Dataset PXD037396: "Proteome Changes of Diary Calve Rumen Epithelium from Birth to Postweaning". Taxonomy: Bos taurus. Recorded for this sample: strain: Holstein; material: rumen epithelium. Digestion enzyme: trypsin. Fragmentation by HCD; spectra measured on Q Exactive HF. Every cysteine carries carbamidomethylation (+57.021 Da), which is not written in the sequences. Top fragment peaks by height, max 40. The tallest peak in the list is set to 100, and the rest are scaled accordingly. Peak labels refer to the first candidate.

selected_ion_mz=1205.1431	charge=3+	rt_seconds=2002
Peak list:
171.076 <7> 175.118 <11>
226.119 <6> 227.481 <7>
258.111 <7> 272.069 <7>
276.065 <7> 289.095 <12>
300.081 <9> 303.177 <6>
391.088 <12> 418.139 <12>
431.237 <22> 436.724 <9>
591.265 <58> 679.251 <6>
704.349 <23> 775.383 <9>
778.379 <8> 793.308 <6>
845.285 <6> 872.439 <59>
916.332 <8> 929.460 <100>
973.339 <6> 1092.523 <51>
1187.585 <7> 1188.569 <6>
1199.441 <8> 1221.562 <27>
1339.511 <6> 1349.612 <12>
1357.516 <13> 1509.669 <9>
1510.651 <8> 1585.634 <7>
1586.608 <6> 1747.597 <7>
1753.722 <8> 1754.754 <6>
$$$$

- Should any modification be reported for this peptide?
  No modifications to list.

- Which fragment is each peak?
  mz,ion
175.118,y1+ +R
303.177,y2+ +Q
431.237,y4+ +GA
591.265,y5+ +C
704.349,y6+ +I
775.383,y7+ +A
872.439,y8+ +P
436.724,y8++
929.460,y9+ +G
1092.523,y10+ +Y
1221.562,y11+ +E
1349.612,y12+ +Q
1509.669,y13+ +C
1753.722,y15+ +DE
276.065,b2+ +DC
391.088,b3+ +D
845.285,b7+
916.332,b8+ +A
973.339,b9+ +G
1199.441,b11+ +PE
1357.516,b13+ +GT
679.251,b13++
1747.597,b16+ +CDD
1339.511,b13-H2O+
226.119,internal-AGP
289.095,internal-CQ
418.139,internal-ECQ

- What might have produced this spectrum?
  DCDPGYHAGPEGTCDDIDECQEYGPAICGAQR (prob. 0.99)

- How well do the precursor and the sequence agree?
  The expected m/z is 1205.1380, making the error +4.2 ppm.

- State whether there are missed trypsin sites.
  No missed cleavages.

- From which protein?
  Latent-transforming growth factor beta-binding protein 4 (LTBP4, G3MZT8), residues 987 to 1018.